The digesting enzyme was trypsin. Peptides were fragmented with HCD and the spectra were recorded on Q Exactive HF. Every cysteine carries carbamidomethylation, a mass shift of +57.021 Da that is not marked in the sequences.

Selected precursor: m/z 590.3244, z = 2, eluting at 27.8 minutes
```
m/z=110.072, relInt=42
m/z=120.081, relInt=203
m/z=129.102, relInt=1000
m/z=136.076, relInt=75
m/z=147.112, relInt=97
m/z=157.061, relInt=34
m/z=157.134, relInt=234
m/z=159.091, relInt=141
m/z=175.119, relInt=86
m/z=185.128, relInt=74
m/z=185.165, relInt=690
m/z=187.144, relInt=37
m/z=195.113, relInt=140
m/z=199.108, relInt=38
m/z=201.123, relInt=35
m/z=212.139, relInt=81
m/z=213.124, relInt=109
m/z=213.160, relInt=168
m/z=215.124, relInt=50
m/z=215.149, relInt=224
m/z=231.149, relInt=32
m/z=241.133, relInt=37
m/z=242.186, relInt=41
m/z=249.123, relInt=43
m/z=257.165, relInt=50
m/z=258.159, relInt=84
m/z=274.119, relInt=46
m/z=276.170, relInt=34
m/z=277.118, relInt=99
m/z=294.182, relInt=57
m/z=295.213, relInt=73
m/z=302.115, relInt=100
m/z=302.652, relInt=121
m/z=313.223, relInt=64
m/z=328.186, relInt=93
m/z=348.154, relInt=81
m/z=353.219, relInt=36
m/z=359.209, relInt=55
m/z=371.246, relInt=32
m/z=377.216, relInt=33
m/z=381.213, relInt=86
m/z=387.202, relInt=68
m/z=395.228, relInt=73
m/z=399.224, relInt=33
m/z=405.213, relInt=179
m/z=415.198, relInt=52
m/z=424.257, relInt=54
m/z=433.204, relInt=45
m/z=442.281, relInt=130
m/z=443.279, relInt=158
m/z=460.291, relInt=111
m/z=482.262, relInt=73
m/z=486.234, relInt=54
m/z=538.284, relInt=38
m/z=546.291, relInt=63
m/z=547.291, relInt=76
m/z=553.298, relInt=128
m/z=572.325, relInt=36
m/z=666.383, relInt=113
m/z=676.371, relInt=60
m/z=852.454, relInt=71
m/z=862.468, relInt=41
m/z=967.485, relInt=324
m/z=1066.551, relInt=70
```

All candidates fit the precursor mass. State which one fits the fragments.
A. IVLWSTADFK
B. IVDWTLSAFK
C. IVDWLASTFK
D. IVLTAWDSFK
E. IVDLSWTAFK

Best fit: C
b and y ions matched: 5 for A, 8 for B, 11 for C, 6 for D and 7 for E.

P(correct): 99%
Annotated peaks: 120.081 immonium F | 129.102 y1-H2O | 147.112 y1 | 159.091 immonium W | 185.165 a2 | 213.160 b2 | 276.170 y2-H2O | 294.182 y2 | 328.186 b3 | 377.216 y3-H2O | 395.228 y3 | 415.198 internal DWL | 482.262 y4 | 486.234 internal DWLA | 553.298 y5 | 666.383 y6 | 852.454 y7 | 967.485 y8 | 1066.551 y9